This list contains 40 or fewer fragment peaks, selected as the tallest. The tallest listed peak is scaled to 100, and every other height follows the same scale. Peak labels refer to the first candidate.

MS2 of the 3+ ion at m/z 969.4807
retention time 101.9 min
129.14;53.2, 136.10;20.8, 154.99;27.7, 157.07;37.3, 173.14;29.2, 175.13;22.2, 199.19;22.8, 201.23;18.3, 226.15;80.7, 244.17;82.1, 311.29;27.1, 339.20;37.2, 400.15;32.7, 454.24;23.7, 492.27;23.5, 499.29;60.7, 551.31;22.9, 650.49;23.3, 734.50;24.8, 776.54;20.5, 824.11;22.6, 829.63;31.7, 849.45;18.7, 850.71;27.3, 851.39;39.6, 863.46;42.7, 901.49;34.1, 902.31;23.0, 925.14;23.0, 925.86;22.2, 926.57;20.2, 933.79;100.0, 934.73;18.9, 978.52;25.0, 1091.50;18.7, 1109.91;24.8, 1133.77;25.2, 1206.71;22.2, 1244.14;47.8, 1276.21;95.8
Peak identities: 175.13 = y1, 173.14 = y3^2, 492.27 = y4, 311.29 = y5^2, 734.50 = y6, 849.45 = y7, 978.52 = y8, 1091.50 = y9, 1206.71 = y10, 933.79 = y16^2, 157.07 = b2, 244.17 = b3, 454.24 = b5, 851.39 = b17^2, 226.15 = b3-18, 339.20 = b4-18, 129.14 = a2
Sequence: GVSLPGMNVSVPAM[Oxidation]SEKDIEDLEFAVR [likely] / GVSLPGM[Oxidation]NVSVPAMSEKDIEDLEFAVR [unlikely]
These differ only in where the modification sits.
Protein: Pyruvate kinase (pyk, I7GAS3)
Position in protein: 156-182
Taxon: Mycolicibacterium smegmatis

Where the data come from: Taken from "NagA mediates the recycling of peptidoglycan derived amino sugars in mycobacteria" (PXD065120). Origin (species): Mycolicibacterium smegmatis. The sample: material: whole cells; medium: Middlebrook 7H9; time: mid-exponential phase (OD600 0.8); genotype: nagA deletion mutant. Proteins were cut into peptides with trypsin. Spectrometer: Orbitrap Fusion. Fragments were measured at unit resolution, so match them within 0.5 m/z.